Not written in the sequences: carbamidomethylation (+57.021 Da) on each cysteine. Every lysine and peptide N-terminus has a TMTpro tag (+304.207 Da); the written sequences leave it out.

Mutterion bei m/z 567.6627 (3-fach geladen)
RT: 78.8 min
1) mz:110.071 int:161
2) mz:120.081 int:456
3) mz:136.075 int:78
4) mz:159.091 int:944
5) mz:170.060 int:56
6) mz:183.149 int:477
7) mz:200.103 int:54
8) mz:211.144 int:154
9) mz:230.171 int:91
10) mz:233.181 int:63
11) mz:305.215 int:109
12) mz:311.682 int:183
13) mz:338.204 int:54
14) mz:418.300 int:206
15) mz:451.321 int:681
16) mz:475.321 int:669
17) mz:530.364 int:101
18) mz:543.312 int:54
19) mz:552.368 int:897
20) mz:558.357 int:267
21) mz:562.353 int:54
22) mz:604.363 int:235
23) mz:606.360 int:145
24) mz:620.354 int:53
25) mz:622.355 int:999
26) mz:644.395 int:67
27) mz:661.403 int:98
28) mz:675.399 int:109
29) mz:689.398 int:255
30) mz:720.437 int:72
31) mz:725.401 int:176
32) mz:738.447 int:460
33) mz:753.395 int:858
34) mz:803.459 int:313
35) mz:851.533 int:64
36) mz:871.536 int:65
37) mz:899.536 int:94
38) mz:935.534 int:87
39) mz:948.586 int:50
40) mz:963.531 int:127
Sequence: LGM(ox)MPLWTK
Posterior probability: 95%
Modified residues: oxidation on M3
Error: +0.7 ppm
Backbone bonds with an ion: 8 of 8
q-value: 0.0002
Neutral mass: 1699.966 Da
Residues whose order the peaks leave open: none
Peak labels: y1 = 451.32; y2 = 552.37; y3 = 738.45; y4 = 851.53; y5 = 948.59; b1 = 418.30; b2 = 475.32; b3 = 622.36; b4 = 753.40; b6 = 963.53; y3-H2O = 720.44; b3-CH4SO = 558.36; b4-CH4SO = 689.40; b6-CH4SO = 899.54; a4 = 725.40; a6 = 935.53; int. PL-CO = 183.15; int. PL = 211.14; immonium W = 159.09; whole tag = 305.22

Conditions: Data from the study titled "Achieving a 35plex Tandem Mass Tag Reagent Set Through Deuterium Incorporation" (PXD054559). The sample was prepared from Homo sapiens. Sample details: material: cells. Peptides were produced with trypsin as the protease. Fragmentation | HCD.